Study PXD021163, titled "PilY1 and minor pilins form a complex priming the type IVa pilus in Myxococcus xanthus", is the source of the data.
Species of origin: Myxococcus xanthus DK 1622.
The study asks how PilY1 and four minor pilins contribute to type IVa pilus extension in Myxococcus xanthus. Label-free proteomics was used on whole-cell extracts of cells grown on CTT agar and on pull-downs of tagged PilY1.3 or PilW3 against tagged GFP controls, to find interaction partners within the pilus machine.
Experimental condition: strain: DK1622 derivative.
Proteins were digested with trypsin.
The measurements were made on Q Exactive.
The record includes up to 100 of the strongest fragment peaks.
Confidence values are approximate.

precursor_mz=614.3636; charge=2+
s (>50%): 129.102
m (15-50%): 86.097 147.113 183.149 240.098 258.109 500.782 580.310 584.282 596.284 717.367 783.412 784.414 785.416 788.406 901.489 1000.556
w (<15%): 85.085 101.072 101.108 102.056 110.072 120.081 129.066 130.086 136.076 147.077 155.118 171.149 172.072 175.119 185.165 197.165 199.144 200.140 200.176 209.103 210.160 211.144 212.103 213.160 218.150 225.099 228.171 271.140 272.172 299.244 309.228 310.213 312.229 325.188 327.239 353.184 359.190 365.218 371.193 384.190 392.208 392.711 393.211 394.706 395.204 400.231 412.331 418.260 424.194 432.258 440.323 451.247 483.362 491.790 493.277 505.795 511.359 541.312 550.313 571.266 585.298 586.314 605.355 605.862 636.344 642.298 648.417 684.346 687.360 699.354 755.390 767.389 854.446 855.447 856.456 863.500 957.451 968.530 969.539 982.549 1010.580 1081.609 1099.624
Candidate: KVVLAHSGAFAK - 0.99
PTMs: none; Chemical formula: C57H94N16O14; Theoretical neutral mass: 1226.7135 Da; Precursor error: -0.7 ppm; Source protein: 5'-nucleotidase family protein (MXAN_2661, Q1D8Z3); Position in protein: 321-332; Organism: Myxococcus xanthus; Precursor neutral mass: 1226.713 Da
Annotation:
* 147.113 = y1
* 218.150 = y2
* 365.218 = y3
* 493.277 = y5
* 580.310 = y6
* 717.367 = y7
* 359.190 = y7(2+)
* 788.406 = y8
* 394.706 = y8(2+)
* 901.489 = y9
* 451.247 = y9(2+)
* 1000.556 = y10
* 500.782 = y10(2+)
* 1099.624 = y11
* 550.313 = y11(2+)
* 228.171 = b2
* 327.239 = b3
* 440.323 = b4
* 511.359 = b5
* 648.417 = b6
* 432.258 = b9(2+)
* 1010.580 = b10
* 505.795 = b10(2+)
* 1081.609 = b11
* 541.312 = b11(2+)
* 129.102 = y1-H2O
* 130.086 = y1-NH3
* 200.140 = y2-H2O
* 699.354 = y7-H2O
* 982.549 = y10-H2O
* 210.160 = b2-H2O
* 211.144 = b2-NH3
* 309.228 = b3-H2O
* 310.213 = b3-NH3
* 101.108 = a1
* 200.176 = a2
* 299.244 = a3
* 412.331 = a4
* 483.362 = a5
* 605.355 = parent-H2O(2+)
* 101.072 = int(GA-CO)
* 129.066 = int(GA)
* 171.149 = int(VV-CO)
* 185.165 = int(VL-CO)
* 199.144 = int(VV)
* 209.103 = int(AH)
* 213.160 = int(VL)
* 225.099 = int(HS)
* 312.229 = int(VVL)
* 86.097 = imm(L/I)
* 110.072 = imm(H)
* 120.081 = imm(F)
* 395.204 = y8(2+) 13C
Apparently also in the isolation window: EQLAPTGQPAGR, 2+, precursor 612.82. Ions: y1 175.119, b2 258.109, b3 371.193, y4 400.231, y8 783.412, y9 854.446